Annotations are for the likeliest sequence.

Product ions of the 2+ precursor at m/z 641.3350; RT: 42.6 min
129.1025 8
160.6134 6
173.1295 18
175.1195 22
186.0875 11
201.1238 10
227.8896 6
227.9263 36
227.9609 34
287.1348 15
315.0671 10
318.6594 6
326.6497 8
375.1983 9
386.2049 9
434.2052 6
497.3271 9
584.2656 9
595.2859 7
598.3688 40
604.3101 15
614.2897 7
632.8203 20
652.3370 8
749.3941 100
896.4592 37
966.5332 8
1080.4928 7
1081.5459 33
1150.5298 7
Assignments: 175.1195 -> y1 +R; 652.3370 -> y5; 749.3941 -> y6 +P; 375.1983 -> y6²⁺; 896.4592 -> y7 +F; 1081.5459 -> y9 +GQ; 201.1238 -> b2 +VT; 386.2049 -> b4 +GQ; 173.1295 -> a2; 632.8203 -> prec-NH3²⁺; 186.0875 -> GQ internal; 287.1348 -> TGQ internal; 434.2052 -> TGQF internal
Call: VTGQFPW(kyn)SSLR (good)
Elemental formula: C58H88N16O17 | Theoretical neutral mass: 1280.6513 Da | Error: +3.2 ppm | Bonds covered: 5 of 10 | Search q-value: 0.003 | Residues whose order the peaks leave open: V1-T2, G3-Q4, W7-L10

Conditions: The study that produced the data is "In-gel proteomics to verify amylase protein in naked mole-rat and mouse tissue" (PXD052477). Species listed for the study: Mus musculus and Heterocephalus glaber. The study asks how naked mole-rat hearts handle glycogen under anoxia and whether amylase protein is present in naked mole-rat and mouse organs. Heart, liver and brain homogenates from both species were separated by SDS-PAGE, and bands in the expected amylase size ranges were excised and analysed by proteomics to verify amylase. The peptides come from proteins digested with trypsin. Acquired on Orbitrap Exploris 480 with HCD.